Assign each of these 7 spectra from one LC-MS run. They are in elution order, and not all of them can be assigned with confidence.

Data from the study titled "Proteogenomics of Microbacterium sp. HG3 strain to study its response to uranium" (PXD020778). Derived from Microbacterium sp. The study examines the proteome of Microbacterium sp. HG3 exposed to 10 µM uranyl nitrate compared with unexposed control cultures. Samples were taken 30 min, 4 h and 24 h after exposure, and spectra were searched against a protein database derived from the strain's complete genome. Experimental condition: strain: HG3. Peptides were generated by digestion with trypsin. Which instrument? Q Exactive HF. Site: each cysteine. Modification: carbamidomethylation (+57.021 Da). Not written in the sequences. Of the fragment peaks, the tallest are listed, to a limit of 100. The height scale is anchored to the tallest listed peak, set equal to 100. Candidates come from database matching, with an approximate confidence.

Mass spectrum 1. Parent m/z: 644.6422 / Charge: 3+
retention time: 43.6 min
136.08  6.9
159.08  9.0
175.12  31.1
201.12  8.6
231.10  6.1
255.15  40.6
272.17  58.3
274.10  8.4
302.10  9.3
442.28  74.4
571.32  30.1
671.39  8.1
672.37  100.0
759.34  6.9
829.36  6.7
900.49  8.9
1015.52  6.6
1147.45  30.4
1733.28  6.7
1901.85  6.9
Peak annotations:
- y1 +R, 175.12
- y2 +P, 272.17
- y4 +GL, 442.28
- y5 +Q(+0.98), 571.32
- y6 +T, 672.37
- y8 +DI, 900.49
- y9 +D, 1015.52
- b8, 759.34
- b12, 1147.45
- y2-NH3, 255.15
- int(TG), 159.08
- int(TQ(+0.98)), 231.10
- int(SAD), 274.10
- int(ADD), 302.10
Top hit: TFHTGGSASADDITQ(+0.98)GLPR, 0.99
Modified residues: deamidation on Q15
Chemical formula: C81H126N24O31
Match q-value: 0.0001

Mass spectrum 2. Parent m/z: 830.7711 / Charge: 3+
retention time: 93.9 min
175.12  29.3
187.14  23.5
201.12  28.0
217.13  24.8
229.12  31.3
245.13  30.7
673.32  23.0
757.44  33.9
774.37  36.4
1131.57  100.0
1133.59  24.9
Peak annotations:
- y1 +R, 175.12
- y7, 673.32
- y8 +T, 774.37
- y11 +PFI, 1131.57
- b2 +VE, 229.12
- a2, 201.12
- int(PF-CO), 217.13
- int(PF), 245.13
Top hit: VELSSVSQTQVSLPFITADASGPR with an M+1 precursor, 0.60; or something unlisted, 0.40

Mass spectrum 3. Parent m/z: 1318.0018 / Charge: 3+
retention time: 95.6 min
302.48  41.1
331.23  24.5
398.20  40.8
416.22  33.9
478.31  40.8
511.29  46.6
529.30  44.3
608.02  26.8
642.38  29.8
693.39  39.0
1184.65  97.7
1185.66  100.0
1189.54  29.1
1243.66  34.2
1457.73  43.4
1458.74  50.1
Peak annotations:
- y3 +LAK, 331.23
- y4 +F, 478.31
- y7 +SGA, 693.39
- y15, 1457.73
- b4, 416.22
- b5 +L, 529.30
- b6 +I, 642.38
- b11, 1184.65
- b4-H2O, 398.20
- b5-H2O, 511.29
- b11 isotope, 1185.66
- y15 isotope, 1458.74
Top hit: SVQTLIDADKIPFALGAQDVSAHDSGAYTGEVSGAFLAK with an M+2 precursor, 0.60; or something unlisted, 0.40

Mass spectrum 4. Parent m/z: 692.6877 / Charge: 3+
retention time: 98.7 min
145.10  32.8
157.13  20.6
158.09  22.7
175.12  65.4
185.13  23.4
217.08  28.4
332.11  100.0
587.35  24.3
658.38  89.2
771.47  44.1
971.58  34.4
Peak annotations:
- y1 +R, 175.12
- y5, 587.35
- y6 +A, 658.38
- y7 +L, 771.47
- y9 +TV, 971.58
- b2 +TD, 217.08
- b3 +D, 332.11
- y1-NH3, 158.09
- int(LA-CO), 157.13
- int(LA), 185.13
Top hit: TDDVAGDGTTTATVLAQ(+0.98)ALVR, 0.85; or something unlisted, 0.15
Modified residues: deamidation on Q17
Chemical formula: C86H146N24O35
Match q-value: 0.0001

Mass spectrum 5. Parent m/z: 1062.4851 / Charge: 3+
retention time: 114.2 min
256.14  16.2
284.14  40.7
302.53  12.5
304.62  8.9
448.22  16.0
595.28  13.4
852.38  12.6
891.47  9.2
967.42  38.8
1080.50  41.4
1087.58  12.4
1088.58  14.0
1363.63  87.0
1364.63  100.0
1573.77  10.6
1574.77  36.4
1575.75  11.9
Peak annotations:
- y4, 448.22
- y5 +F, 595.28
- y7 +EQ, 852.38
- y8 +D, 967.42
- y9 +L, 1080.50
- y11 +PW, 1363.63
- y13 +PL, 1573.77
- int(PW-CO), 256.14
- int(PW), 284.14
- y11 isotope, 1364.63
- y13 isotope, 1574.77
Top hit: ALDGDEGPNTGGM(+15.99)GAYSPLPWLDEQFGSER with an M+3 precursor, 0.55; or something unlisted, 0.45

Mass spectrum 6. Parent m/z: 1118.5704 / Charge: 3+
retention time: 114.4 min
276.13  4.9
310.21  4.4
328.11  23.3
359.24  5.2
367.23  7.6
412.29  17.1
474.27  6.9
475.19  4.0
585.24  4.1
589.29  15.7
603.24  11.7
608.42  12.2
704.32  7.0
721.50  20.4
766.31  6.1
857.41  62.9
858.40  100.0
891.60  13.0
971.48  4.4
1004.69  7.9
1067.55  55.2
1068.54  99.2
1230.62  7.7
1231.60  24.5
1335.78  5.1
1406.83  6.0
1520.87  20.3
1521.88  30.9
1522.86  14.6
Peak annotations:
- y3 +AIR, 359.24
- y4 +D, 474.27
- y5 +D, 589.29
- y6 +N(+0.98), 704.32
- y8 +PG, 858.40
- y9 +I, 971.48
- y10 +P, 1068.54
- y11 +Y, 1231.60
- b4, 412.29
- b6 +PV, 608.42
- b7 +I, 721.50
- b9 +GI, 891.60
- b10 +L, 1004.69
- b15, 1520.87
- int(FQ), 276.13
- int(IPV), 310.21
- int(DPD), 328.11
- int(GIPV), 367.23
- int(PDDFQ), 603.24
- int(PDDFQY), 766.31
- b15 isotope, 1521.88
Top hit: KLGIPVIGILDTNADPDDFQYPIPGN(+0.98)DDAIR, 0.85; or something unlisted, 0.15
Modified residues: deamidation on N26
Chemical formula: C150H233N37O50
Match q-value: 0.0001

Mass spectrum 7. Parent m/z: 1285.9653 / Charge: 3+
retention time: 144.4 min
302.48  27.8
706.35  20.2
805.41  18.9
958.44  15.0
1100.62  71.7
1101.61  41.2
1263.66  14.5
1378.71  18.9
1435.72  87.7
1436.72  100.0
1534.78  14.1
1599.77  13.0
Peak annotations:
- y6, 706.35
- y7 +V, 805.41
- y10 +PVV, 1100.62
- y11 +Y, 1263.66
- y12 +D, 1378.71
- y13 +G, 1435.72
- y14 +V, 1534.78
- b10, 958.44
- b17, 1599.77
- y13 isotope, 1436.72
Top hit: AETSDVANAVLDGADAVM(+15.99)LSGETSVGDYPVVVVETMAR with an M+1 precursor, 0.60; or something unlisted, 0.40